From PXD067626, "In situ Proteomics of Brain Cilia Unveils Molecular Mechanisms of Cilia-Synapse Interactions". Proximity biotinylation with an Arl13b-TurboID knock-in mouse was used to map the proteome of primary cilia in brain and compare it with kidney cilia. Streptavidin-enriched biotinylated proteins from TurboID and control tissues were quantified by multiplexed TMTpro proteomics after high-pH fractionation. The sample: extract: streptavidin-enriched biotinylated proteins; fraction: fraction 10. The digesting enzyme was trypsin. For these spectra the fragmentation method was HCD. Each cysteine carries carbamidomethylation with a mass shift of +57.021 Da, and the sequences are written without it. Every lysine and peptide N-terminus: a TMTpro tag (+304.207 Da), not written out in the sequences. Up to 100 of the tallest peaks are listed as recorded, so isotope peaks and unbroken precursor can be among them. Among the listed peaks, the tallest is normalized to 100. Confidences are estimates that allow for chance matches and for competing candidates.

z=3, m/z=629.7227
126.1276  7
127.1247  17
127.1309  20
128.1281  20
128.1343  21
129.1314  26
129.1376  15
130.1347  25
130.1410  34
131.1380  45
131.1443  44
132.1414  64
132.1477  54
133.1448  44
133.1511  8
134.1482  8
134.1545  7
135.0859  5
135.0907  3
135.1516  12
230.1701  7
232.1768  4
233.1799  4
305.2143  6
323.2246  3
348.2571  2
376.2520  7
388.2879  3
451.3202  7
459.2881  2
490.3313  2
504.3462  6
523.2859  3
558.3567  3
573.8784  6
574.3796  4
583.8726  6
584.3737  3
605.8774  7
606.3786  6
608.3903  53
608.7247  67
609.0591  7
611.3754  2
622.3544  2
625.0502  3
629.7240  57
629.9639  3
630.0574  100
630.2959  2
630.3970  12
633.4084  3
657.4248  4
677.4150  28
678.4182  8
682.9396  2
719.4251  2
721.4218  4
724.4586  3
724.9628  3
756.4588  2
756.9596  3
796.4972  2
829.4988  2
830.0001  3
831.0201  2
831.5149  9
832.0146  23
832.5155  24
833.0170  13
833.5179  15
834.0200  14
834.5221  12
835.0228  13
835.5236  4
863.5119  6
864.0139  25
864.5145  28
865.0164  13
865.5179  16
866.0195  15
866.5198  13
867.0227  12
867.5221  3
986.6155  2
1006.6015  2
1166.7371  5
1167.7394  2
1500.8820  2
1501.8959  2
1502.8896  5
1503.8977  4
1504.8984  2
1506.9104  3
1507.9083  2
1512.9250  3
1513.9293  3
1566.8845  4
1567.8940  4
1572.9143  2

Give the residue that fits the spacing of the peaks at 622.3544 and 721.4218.
The residue matching the gap of 99.0674 is valine (V), residue mass 99.0684.

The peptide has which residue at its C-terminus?
Lysine (K)

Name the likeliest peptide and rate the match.
  AM[Oxidation]VVGKPEK - 99%

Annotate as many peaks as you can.
451.3202 is y(1) | 677.4150 is y(3) | 1166.7371 is y(5) | 583.8726 is y(5)++ | 633.4084 is y(6)++ | 682.9396 is y(7)++ | 756.4588 is y(8)++ | 376.2520 is b(1) | 523.2859 is b(2) | 622.3544 is b(3) | 721.4218 is b(4) | 605.8774 is b(6)++ | 724.4586 is y(8)-CH4SO++ | 459.2881 is b(2)-CH4SO | 558.3567 is b(3)-CH4SO | 657.4248 is b(4)-CH4SO | 348.2571 is a(1) | 608.3903 is precursor-CH4SO+++ | 629.7240 is precursor+++ | 305.2143 is tag ion | 126.1276 is reporter | 127.1247 is reporter | 127.1309 is reporter | 128.1281 is reporter | 128.1343 is reporter | 129.1314 is reporter | 129.1376 is reporter | 130.1347 is reporter | 130.1410 is reporter | 131.1380 is reporter | 131.1443 is reporter | 132.1414 is reporter | 132.1477 is reporter | 133.1448 is reporter | 133.1511 is reporter | 134.1482 is reporter | 134.1545 is reporter | 135.1516 is reporter | 584.3737 is y(5)++ M+1 | 606.3786 is b(6)++ M+1 | 608.7247 is precursor-CH4SO+++ M+1 | 609.0591 is precursor-CH4SO+++ M+2 | 630.0574 is precursor+++ M+1 | 630.3970 is precursor+++ M+2 | 678.4182 is y(3) M+1 | 724.9628 is y(8)-CH4SO++ M+1 | 756.9596 is y(8)++ M+1 | 1167.7394 is y(5) M+1

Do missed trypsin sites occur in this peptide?
No, none.

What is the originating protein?
Haloacid dehalogenase-like hydrolase domain-containing protein 2 (Hdhd2, Q3UGR5), residues 174 to 182.

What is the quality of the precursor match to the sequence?
Referenced to the computed m/z of 629.7233, the error is -1.0 ppm.

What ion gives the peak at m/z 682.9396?
The signal at m/z 682.9396 is annotated y(7)++: the last 7 residues (VVGKPEK), charge 2+.